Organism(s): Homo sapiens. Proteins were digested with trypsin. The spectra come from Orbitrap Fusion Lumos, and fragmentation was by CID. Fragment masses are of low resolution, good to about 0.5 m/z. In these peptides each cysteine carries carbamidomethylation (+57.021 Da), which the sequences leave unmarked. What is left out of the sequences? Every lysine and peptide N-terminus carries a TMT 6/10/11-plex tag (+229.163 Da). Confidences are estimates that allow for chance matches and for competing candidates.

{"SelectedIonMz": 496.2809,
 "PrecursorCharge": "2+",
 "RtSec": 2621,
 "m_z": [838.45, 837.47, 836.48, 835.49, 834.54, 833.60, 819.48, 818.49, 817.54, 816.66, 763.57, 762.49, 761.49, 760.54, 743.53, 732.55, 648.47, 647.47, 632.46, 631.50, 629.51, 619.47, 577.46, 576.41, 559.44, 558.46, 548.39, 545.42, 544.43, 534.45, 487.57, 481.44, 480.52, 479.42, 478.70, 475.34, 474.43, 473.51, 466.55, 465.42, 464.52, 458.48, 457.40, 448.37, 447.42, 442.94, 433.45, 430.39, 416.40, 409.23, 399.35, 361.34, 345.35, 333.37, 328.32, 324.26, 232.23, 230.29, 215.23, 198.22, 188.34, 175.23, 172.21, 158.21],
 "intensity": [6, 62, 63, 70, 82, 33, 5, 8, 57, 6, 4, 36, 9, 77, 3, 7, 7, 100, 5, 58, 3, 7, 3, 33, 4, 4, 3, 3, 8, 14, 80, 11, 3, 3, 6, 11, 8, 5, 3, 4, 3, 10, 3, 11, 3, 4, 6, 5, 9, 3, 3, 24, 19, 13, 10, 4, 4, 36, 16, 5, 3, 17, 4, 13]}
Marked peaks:
y1: 175.23
y2: 232.23
y3: 345.35
y4: 416.40
y5: 544.43
y6: 631.50
b1: 361.34
b2: 448.37
b3: 576.41
b4: 647.47
b5: 760.54
b6: 817.54
y1-NH3: 158.21
y2-NH3: 215.23
y3-NH3: 328.32
y4-NH3: 399.35
b2-H2O: 430.39
b3-H2O: 558.46
b3-NH3: 559.44
b4-H2O: 629.51
b5-NH3: 743.53
a1: 333.37
a3: 548.39
a4: 619.47
a5: 732.55
parent-H2O++: 487.57
y5 M+1: 545.42
b3 M+1: 577.46
y6 M+1: 632.46
b4 M+1: 648.47
b5 M+1: 761.49
b6 M+1: 818.49
Matches:
  MSQALGR [99%]
Modified residues: only the fixed ones
Elemental formula: C38[13C]4H75N12[15N]O12S
Error: -1.1 ppm
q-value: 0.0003
Organism: Homo sapiens
Stretches of unproven order: none